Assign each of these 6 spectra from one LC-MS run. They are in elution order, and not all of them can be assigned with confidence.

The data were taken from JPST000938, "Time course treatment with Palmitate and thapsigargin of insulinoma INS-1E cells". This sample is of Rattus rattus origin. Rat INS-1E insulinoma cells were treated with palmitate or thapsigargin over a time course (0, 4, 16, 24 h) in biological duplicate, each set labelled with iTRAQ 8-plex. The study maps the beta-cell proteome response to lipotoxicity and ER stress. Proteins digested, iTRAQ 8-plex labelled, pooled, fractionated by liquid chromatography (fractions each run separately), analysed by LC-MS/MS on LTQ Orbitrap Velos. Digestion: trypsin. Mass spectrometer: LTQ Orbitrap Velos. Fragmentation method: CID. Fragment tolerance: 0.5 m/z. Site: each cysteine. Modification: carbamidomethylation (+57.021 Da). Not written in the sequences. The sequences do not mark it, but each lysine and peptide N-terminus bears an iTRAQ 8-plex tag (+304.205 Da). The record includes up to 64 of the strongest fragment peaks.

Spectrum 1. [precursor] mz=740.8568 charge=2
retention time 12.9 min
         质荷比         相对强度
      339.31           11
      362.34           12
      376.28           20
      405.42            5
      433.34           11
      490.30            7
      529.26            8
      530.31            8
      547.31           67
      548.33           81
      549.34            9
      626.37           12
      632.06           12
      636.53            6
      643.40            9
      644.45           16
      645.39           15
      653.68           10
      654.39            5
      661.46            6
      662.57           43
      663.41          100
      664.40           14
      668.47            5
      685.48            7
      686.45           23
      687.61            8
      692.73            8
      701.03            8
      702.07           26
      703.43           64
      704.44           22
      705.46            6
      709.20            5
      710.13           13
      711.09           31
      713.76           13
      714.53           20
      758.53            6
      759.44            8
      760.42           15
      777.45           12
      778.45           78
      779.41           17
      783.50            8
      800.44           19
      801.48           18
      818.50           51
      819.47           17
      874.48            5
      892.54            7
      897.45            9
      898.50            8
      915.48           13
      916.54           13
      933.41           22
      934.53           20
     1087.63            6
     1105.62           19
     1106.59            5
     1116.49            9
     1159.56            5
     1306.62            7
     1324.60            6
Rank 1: GADDDRGPW[Dioxidation]R - 90%
Peak labels:
m/z 663.41: b4
m/z 548.33: b3
m/z 778.45: b5
m/z 547.31: y4
m/z 703.43: y5
m/z 818.50: y6
m/z 686.45: y5-NH3
m/z 704.44: y5 isotope
m/z 933.41: y7
m/z 376.28: y2-NH3
m/z 934.53: b6
m/z 800.44: y6-H2O
m/z 819.47: y6 isotope
m/z 779.41: b5 isotope
m/z 760.42: b5-H2O
m/z 664.40: b4 isotope
m/z 915.48: y7-H2O
m/z 362.34: b1
m/z 433.34: b2
m/z 549.34: b3 isotope
m/z 530.31: b3-H2O or y4-NH3
m/z 687.61: y5-NH3 isotope
m/z 529.26: y4-H2O
m/z 1306.62: b9
m/z 490.30: y3
m/z 685.48: y5-H2O
m/z 405.42: a2

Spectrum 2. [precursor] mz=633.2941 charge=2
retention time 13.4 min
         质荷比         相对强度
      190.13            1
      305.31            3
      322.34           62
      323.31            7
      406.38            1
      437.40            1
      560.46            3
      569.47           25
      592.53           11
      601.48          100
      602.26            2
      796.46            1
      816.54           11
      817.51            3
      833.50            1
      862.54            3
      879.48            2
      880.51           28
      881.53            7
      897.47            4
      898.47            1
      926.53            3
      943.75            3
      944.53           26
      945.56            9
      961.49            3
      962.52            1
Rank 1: TM[Dioxidation]MEDFR - 75%; alternatively TMM[Dioxidation]EDFR - 15%
Localization is not certain.
Peak labels (best match):
m/z 322.34: y2
m/z 944.53: b5
m/z 569.47: b2
m/z 945.56: b5 isotope
m/z 305.31: y2-NH3
m/z 926.53: b5-H2O
m/z 437.40: y3
m/z 406.38: b1

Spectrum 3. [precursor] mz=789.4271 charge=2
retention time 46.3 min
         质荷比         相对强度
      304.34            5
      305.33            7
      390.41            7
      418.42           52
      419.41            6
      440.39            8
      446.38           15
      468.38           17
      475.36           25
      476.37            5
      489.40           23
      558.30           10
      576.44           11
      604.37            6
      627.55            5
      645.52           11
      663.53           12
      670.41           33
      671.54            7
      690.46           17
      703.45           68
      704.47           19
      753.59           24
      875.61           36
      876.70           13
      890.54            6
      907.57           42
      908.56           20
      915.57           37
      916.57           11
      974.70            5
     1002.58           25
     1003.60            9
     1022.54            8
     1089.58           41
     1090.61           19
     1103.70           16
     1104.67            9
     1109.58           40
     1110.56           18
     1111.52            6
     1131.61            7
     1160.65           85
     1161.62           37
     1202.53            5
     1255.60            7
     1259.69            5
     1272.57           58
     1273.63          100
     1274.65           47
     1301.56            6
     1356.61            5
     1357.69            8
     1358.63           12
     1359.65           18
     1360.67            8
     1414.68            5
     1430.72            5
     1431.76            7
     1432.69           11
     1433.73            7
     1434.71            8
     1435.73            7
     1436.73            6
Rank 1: LASSPDVEGVSGR - 99%
Peak labels:
m/z 1160.65: y12
m/z 703.45: y7
m/z 418.42: b1 or y4
m/z 1089.58: y11
m/z 1161.62: y12 isotope
m/z 915.57: y9
m/z 875.61: b6
m/z 475.36: y5
m/z 1002.58: y10
m/z 489.40: b2
m/z 1090.61: y11 isotope
m/z 704.47: y7 isotope
m/z 1103.70: b8
m/z 876.70: b6 isotope
m/z 663.53: b4
m/z 916.57: y9 isotope
m/z 576.44: b3
m/z 645.52: b4-H2O
m/z 558.30: b3-H2O
m/z 1003.60: y10 isotope
m/z 1104.67: b8 isotope
m/z 390.41: a1
m/z 604.37: y6
m/z 974.70: b7
m/z 1259.69: b10
m/z 476.37: y5 isotope

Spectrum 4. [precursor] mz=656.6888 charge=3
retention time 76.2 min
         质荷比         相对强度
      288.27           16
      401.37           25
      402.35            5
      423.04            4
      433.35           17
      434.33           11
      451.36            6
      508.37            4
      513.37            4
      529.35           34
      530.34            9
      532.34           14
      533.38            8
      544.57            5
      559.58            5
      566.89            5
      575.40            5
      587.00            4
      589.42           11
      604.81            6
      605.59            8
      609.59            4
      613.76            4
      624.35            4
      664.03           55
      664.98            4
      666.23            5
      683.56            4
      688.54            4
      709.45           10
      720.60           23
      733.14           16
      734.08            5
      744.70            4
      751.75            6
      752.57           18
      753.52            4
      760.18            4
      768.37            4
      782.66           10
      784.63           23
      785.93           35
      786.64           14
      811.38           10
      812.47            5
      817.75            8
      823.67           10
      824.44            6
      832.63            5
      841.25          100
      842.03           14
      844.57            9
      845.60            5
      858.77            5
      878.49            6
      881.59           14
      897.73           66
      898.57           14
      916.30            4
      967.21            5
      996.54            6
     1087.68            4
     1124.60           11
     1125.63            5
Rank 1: QVGYEDQW[Oxidation]LQLLR - 75%; alternatively anything else - 25%
Peak labels:
m/z 841.25: b11^2+
m/z 897.73: b12^2+
m/z 664.03: b8^2+
m/z 529.35: y4
m/z 401.37: y3
m/z 784.63: b10^2+
m/z 720.60: b9^2+
m/z 752.57: b4
m/z 433.35: b1
m/z 288.27: y2
m/z 881.59: b5
m/z 532.34: b2
m/z 1124.60: b7
m/z 589.42: b3
m/z 844.57: y6
m/z 530.34: y4 isotope
m/z 996.54: b6
m/z 402.35: y3 isotope
m/z 544.57: y8^2+
m/z 1125.63: b7 isotope
m/z 845.60: y6 isotope
m/z 1087.68: y8
m/z 768.37: y12^2+
m/z 423.04: y6^2+
m/z 753.52: b4 isotope

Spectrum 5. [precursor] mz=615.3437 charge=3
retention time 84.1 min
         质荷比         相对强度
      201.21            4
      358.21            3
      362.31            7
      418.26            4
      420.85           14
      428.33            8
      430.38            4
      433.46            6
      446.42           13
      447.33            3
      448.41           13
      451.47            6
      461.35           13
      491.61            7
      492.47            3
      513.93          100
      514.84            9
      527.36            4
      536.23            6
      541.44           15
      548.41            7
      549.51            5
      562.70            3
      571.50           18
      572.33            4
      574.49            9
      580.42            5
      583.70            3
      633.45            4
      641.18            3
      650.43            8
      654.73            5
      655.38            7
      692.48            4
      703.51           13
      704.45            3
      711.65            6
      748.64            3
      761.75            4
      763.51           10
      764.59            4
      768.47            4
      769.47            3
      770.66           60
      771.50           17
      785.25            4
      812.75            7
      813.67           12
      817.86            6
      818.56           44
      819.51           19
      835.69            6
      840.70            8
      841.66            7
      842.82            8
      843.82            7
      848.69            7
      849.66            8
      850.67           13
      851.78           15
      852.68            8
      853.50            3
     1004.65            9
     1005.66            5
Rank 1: GVLEDIQLNLFTR + a sodium ion in place of a proton (+21.982 Da) (site open) - 90%
Peak labels:
m/z 571.50: y9^2+
m/z 541.44: b7^2+
m/z 420.85: b5^2+
m/z 461.35: b2
m/z 703.51: b4
m/z 446.42: y7^2+
m/z 763.51: y6
m/z 574.49: b3
m/z 1004.65: y8
m/z 650.43: y5
m/z 362.31: b1
m/z 433.46: a2
m/z 1005.66: y8 isotope
m/z 633.45: y5-NH3
m/z 692.48: y11^2+
m/z 764.59: y6 isotope
m/z 704.45: b4 isotope

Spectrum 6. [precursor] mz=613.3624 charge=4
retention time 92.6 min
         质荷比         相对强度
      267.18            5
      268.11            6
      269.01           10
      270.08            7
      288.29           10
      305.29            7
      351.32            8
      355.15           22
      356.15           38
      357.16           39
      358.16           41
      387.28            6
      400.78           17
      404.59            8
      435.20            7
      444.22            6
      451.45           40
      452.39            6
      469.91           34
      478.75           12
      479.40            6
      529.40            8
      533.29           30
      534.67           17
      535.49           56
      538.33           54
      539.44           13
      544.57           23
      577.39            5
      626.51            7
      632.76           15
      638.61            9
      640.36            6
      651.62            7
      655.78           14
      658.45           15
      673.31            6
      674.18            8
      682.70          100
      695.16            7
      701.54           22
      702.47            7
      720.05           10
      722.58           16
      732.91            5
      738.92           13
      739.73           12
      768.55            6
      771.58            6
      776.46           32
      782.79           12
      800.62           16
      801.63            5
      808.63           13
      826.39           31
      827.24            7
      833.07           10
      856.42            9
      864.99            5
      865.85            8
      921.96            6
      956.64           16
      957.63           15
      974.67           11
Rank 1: VEPAVSSIVN[Deamidated]SIQVLASK - 95%
Peak labels:
m/z 682.70: y10^2+
m/z 538.33: y2
m/z 451.45: y1
m/z 826.39: y13^2+
m/z 533.29: b2
m/z 544.57: b8^2+
m/z 701.54: b4
m/z 956.64: b7-H2O
m/z 800.62: b5
m/z 722.58: y4
m/z 539.44: y2 isotope
m/z 738.92: y11^2+
m/z 782.79: y12^2+
m/z 974.67: b7
m/z 651.62: b10^2+
m/z 695.16: b11^2+
m/z 702.47: b4 isotope
m/z 305.29: y3^2+
m/z 452.39: y1 isotope
m/z 864.99: b14^2+
m/z 801.63: b5 isotope